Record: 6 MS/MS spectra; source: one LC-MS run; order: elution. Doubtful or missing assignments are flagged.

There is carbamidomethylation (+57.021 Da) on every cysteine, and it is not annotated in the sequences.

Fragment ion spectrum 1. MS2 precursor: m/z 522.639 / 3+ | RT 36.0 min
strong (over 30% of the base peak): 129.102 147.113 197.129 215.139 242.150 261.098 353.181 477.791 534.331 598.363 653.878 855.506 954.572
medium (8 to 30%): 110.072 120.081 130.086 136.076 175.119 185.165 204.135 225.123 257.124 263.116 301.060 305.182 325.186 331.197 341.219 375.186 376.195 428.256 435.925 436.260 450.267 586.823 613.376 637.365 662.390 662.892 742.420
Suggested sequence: Q[Deamidated]LQGAIVIERPNVK
Confidence in the match: more likely than not
Alternative assignments: QLQ[Deamidated]GAIVIERPNVK - less likely
The doubt is over which residue is modified.
Ion assignments, taking the likeliest candidate: 129.102 [y1-18], 130.086 [y1-17], 147.113 [y1], 215.139 [a2], 225.123 [b2-18], 242.150 [int LQ], 257.124 [int QGA], 341.219 [int GAIV], 353.181 [b3-18], 428.256 [y7^2], 477.791 [y8^2], 534.331 [y9^2], 598.363 [y11^2], 613.376 [y5], 653.878 [y12-17^2], 662.390 [y12^2], 662.892 [y12^2 13C], 742.420 [y6], 855.506 [y7], 954.572 [y8]

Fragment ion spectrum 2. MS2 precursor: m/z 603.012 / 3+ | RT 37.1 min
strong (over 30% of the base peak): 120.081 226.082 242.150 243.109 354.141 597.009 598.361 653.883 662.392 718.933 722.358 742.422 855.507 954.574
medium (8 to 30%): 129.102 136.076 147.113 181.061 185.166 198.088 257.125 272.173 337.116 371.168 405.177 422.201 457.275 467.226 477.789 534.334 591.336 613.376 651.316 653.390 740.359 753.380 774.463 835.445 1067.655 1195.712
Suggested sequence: QNQLQGAIVIERPNVK
Confidence in the match: almost certain
Alternative assignments: none
Ion assignments: 129.102 [y1-18], 147.113 [y1], 226.082 [b2-17], 242.150 [int QL], 243.109 [b2], 257.125 [int QGA], 354.141 [b3-17], 371.168 [b3], 457.275 [y4], 467.226 [b4-17], 477.789 [y8^2], 534.334 [y9^2], 597.009 [precursor-18^3], 598.361 [y11^2], 613.376 [y5], 651.316 [b6-18], 653.390 [y12-18^2], 653.883 [y12-17^2], 662.392 [y12^2], 718.933 [y13^2], 722.358 [b7-18], 740.359 [b7], 742.422 [y6], 835.445 [b8-18], 855.507 [y7], 954.574 [y8], 1067.655 [y9], 1195.712 [y11]

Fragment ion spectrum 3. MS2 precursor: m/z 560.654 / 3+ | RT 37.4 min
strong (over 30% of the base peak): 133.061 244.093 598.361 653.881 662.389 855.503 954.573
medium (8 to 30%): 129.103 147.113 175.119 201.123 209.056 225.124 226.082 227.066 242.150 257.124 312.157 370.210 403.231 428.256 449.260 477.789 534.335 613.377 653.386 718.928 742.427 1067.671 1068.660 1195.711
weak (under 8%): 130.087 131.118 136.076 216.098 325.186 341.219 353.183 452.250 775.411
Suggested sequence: N[Deamidated]QLQGAIVIERPNVK
Confidence in the match: about even
Alternative assignments: NQ[Deamidated]LQGAIVIERPNVK - less likely
The doubt is over which residue is modified.
Ion assignments, taking the likeliest candidate: 129.103 [y1-18], 130.087 [y1-17], 147.113 [y1], 216.098 [a2], 226.082 [b2-18], 227.066 [b2-17], 242.150 [int QL], 244.093 [b2], 257.124 [int QGA], 341.219 [int GAIV], 370.210 [int QLQ], 428.256 [y7^2], 477.789 [y8^2], 534.335 [y9^2], 598.361 [y11^2], 613.377 [y5], 653.386 [y12-18^2], 653.881 [y12-17^2], 662.389 [y12^2], 718.928 [y13^2], 742.427 [y6], 855.503 [y7], 954.573 [y8], 1195.711 [y11]

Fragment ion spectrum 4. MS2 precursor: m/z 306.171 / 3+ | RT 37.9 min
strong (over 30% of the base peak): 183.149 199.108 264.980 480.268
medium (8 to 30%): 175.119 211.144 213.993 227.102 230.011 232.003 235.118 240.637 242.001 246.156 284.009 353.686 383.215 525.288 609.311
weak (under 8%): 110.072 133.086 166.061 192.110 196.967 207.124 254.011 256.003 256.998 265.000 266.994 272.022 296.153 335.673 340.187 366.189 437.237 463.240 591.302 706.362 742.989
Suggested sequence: PLPEPHAR
Confidence in the match: almost certain
Alternative assignments: none
Ion assignments: 110.072 [imm(H)], 175.119 [y1], 183.149 [a2], 192.110 [y3^2], 199.108 [int PE-28], 207.124 [int PH-28], 211.144 [b2], 227.102 [int PE], 235.118 [int PH], 240.637 [y4^2], 246.156 [y2], 296.153 [y5-18^2], 340.187 [int LPE], 353.686 [y6^2], 366.189 [y3-17], 383.215 [y3], 437.237 [b4], 463.240 [y4-17], 480.268 [y4], 591.302 [y5-18], 609.311 [y5], 706.362 [y6]

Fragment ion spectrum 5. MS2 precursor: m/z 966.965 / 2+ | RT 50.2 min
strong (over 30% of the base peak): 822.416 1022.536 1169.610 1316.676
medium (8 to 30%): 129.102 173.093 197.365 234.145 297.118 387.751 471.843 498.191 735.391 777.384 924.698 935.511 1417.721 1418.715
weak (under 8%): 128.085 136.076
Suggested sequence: EANNSTFFSISSSDLVSK
Confidence in the match: highly likely
Alternative assignments: none
Ion assignments: 129.102 [y1-18], 173.093 [a2], 234.145 [y2], 297.118 [b3-18], 498.191 [b5-18], 735.391 [y7], 822.416 [y8], 935.511 [y9], 1022.536 [y10], 1169.610 [y11], 1316.676 [y12], 1417.721 [y13], 1418.715 [y13 13C]

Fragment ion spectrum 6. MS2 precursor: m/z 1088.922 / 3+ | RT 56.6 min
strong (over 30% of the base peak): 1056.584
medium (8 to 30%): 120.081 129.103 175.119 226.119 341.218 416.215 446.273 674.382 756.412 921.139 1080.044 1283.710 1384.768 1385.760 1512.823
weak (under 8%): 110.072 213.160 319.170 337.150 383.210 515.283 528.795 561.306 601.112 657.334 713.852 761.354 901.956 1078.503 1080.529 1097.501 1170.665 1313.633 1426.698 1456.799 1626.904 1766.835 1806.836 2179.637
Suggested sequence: LVQMQGVGVDNDGILVLGATNIPWVLDSAIR via the M+1 peak
Confidence in the match: highly likely
Alternative assignments: none
Ion assignments: 175.119 [y1], 213.160 [b2], 341.218 [b3], 383.210 [int PWV], 446.273 [y4], 528.795 [y9^2], 561.306 [y5], 657.334 [b6], 674.382 [y6], 756.412 [b7], 1056.584 [y9], 1283.710 [y11], 1313.633 [b13], 1384.768 [y12], 1385.760 [y12 13C], 1426.698 [b14], 1512.823 [y14]

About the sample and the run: The sample comes from Homo sapiens. Peptides were fragmented with HCD.